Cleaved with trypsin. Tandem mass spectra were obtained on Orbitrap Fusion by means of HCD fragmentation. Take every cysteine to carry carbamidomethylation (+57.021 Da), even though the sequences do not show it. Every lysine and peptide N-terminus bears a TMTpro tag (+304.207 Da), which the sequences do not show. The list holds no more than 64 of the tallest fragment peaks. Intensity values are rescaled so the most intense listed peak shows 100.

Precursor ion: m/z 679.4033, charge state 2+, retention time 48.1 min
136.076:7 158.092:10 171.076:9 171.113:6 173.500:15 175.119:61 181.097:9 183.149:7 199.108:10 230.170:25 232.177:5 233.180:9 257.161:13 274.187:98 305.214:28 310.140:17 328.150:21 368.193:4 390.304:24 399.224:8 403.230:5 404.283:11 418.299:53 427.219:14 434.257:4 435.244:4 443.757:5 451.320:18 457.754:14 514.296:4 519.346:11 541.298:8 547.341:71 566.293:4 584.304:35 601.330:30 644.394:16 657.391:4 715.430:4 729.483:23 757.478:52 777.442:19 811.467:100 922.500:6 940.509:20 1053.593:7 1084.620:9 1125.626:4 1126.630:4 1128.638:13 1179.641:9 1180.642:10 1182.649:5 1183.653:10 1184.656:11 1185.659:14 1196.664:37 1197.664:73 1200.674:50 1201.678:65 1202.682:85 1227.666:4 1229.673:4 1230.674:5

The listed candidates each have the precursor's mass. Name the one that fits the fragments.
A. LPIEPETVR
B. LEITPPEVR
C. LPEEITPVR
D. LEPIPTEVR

D. b and y ions matched in the spectrum: 7 for A, 8 for B, 6 for C and 11 for D.

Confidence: 99%
Peak annotations: 175.119 y1; 274.187 y2; 403.230 y3; 601.330 y5; 811.467 y7; 940.509 y8; 418.299 b1; 547.341 b2; 644.394 b3; 757.478 b4; 1084.620 b7; 158.092 y1-NH3; 257.161 y2-NH3; 584.304 y5-NH3; 922.500 y8-H2O; 390.304 a1; 519.346 a2; 729.483 a4; 171.113 internal PT-CO; 181.097 internal PT-H2O; 199.108 internal PT; 310.140 internal PTE-H2O; 328.150 internal PTE; 427.219 internal PTEV; 305.214 cleaved tag